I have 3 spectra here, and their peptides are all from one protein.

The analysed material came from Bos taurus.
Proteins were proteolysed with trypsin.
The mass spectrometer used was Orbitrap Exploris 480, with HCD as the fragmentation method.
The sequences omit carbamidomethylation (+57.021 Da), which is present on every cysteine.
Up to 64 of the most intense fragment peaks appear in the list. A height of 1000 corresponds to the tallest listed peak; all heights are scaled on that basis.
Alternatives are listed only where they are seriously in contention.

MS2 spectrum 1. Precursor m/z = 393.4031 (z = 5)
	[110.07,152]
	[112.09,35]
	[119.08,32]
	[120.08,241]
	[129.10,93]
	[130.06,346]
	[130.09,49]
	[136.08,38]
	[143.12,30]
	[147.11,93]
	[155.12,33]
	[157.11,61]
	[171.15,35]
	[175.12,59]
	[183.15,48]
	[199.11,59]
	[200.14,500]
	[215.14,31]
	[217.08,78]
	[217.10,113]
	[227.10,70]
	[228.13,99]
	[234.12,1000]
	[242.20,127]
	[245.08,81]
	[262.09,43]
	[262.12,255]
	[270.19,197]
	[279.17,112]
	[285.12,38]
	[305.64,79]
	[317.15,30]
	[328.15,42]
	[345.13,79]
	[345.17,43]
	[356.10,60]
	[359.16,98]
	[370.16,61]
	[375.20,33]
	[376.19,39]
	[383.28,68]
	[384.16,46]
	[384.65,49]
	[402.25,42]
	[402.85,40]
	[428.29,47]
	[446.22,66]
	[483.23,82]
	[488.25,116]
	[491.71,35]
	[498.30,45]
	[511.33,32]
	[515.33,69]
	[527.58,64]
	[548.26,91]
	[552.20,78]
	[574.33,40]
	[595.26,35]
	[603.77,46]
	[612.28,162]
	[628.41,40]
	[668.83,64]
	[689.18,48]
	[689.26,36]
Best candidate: RLLDELQLRHHCCGR
Estimated probability: 0.99
Matched peaks: {"270.19": "b2+", "612.28": "y9++", "110.07": "H immonium", "242.20": "a2+", "548.26": "y8++", "345.13": "y5++", "552.20": "y4+", "383.28": "b3+", "446.22": "y10+++", "668.83": "y10++", "527.58": "y12+++", "157.11": "y1-H2O+", "175.12": "y1+", "603.77": "y9-NH3++", "498.30": "b4+", "689.26": "y5+", "491.71": "y7++", "112.09": "R-NH3 immonium", "511.33": "int. LQLR"}

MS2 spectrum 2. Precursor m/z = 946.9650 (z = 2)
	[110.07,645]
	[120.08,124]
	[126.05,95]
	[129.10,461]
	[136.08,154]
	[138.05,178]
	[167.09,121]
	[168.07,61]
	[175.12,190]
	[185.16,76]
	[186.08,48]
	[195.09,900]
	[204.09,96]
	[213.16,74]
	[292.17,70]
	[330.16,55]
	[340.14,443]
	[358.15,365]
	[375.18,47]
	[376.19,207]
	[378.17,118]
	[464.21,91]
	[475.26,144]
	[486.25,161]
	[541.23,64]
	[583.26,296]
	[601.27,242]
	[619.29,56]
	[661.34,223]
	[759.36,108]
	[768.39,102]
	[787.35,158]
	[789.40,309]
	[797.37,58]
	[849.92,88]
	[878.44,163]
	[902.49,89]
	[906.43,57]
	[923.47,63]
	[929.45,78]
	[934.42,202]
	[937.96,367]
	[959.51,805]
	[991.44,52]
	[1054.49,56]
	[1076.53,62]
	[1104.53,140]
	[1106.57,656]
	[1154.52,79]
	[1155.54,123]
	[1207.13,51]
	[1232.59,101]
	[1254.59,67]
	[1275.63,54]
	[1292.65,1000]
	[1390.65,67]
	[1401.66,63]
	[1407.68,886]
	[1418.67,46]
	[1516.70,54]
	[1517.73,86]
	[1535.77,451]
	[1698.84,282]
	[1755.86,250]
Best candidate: HGYKDWFGIQWVSNR
Estimated probability: 0.99
Matched peaks: {"1292.65": "y10+", "195.09": "b2+", "1407.68": "y11+", "959.51": "y8+", "1106.57": "y9+", "110.07": "H immonium", "1535.77": "y12+", "340.14": "b3-H2O+", "937.96": "parent-H2O++", "358.15": "b3+", "789.40": "y6+", "583.26": "b5-H2O+", "1698.84": "y13+", "1755.86": "y14+", "601.27": "b5+", "661.34": "y5+", "376.19": "y3+", "934.42": "b7+", "175.12": "y1+", "878.44": "y14++", "486.25": "b4+", "787.35": "b6+", "136.08": "Y immonium", "475.26": "y4+", "1104.53": "b9+", "120.08": "F immonium", "167.09": "a2+", "759.36": "a6+", "768.39": "y12++", "1232.59": "b10+", "464.21": "int. GYKD", "902.49": "y7+", "849.92": "y13++", "1517.73": "b12+", "292.17": "int. YK", "1390.65": "y11-NH3+", "1076.53": "a9+", "906.43": "a7+", "330.16": "a3+", "1275.63": "y10-NH3+", "991.44": "b8+", "1418.67": "b11+"}

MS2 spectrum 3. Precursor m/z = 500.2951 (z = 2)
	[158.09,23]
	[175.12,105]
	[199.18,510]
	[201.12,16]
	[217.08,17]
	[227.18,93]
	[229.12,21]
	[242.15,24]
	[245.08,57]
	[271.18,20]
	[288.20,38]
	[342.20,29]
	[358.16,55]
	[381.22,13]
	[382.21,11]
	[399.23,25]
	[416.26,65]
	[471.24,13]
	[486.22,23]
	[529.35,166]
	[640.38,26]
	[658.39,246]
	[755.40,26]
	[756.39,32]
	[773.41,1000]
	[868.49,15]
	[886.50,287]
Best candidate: LLDELQLR
Estimated probability: 0.99
Matched peaks: {"773.41": "y6+", "199.18": "a2+", "886.50": "y7+", "658.39": "y5+", "529.35": "y4+", "175.12": "y1+", "227.18": "b2+", "416.26": "y3+", "245.08": "int. DE", "358.16": "int. LDE", "288.20": "y2+", "756.39": "y6-NH3+", "342.20": "b3+", "640.38": "y5-H2O+", "755.40": "y6-H2O+", "399.23": "y3-NH3+", "242.15": "int. LQ", "158.09": "y1-NH3+", "486.22": "int. DELQ", "229.12": "int. LD", "271.18": "y2-NH3+", "217.08": "int. DE-CO", "201.12": "int. LD-CO", "868.49": "y7-H2O+", "471.24": "b4+"}

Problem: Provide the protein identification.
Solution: Rod outer segment membrane protein 1 (ROM1, P52205).

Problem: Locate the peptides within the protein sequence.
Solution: RLLDELQLRHHCCGR (157-171), LLDELQLR (158-165), HGYKDWFGIQWVSNR (172-186).

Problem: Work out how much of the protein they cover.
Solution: The coverage comes to 30 of 351 residues, or 9%.